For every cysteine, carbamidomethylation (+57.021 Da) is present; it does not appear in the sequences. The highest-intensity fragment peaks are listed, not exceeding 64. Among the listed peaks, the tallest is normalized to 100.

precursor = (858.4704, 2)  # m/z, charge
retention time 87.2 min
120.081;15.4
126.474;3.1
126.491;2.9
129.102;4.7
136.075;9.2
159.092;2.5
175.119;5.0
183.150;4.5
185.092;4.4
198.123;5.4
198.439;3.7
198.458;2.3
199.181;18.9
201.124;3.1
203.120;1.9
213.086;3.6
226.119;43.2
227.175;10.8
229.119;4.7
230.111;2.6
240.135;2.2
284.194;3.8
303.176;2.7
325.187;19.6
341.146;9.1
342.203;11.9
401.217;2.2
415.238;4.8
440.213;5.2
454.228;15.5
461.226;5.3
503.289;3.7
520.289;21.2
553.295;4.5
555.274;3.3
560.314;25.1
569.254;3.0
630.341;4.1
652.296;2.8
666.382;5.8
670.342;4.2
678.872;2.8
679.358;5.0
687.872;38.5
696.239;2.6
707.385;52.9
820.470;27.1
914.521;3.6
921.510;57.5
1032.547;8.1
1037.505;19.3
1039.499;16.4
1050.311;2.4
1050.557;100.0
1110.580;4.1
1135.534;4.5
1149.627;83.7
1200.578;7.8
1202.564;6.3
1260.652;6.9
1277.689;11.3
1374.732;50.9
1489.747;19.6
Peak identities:
175.12  y1+ +R
303.18  y3+ +GA
503.29  y5+ +SL
560.31  y6+ +G
707.39  y7+ +F
820.47  y8+ +L
921.51  y9+ +T
1050.56  y10+ +E
1149.63  y11+ +V
1277.69  y12+ +Q
1374.73  y13+ +P
687.87  y13++
1489.75  y14+ +D
227.18  b2+ +IL
342.20  b3+ +D
666.38  b6+ +PQV
1032.55  y10-H2O+
1260.65  y12-NH3+
630.34  y12-H2O++
678.87  y13-H2O++
679.36  y13-NH3++
199.18  a2+
185.09  DP-CO internal
198.12  PQ-CO internal
201.12  SL internal
213.09  DP internal
226.12  PQ internal
229.12  LD internal
325.19  PQV internal
341.15  DPQ internal
440.21  DPQV internal
454.23  LDPQ internal
555.27  PQVET internal
120.08  Imm-F
Best match: ILDPQVETLFGSLGAR
Confidence: 0.99
Modified residues: none; Theoretical neutral mass: 1714.9254 Da; Precursor error: +0.5 ppm; Intensity explained: 81%; From protein: Ppx/GppA phosphatase domain-containing protein (SMACR_04922, A0A8S8ZJN6); Location: 145-160; Organism: Sordaria macrospora; Measured neutral mass: 1714.926 Da; Stretches of unproven order: S12-L13, G14-A15

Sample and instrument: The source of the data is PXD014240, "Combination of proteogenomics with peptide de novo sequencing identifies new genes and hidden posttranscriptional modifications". The sample material stems from Sordaria macrospora. Sample conditions: strain: R19027 (wild type); genotype: wild type; genome: PRJNA391581; material: mycelium; time: 7 days; medium: BMM liquid medium; method: trypsin digestion, pH 8. The peptides result from digestion with trypsin.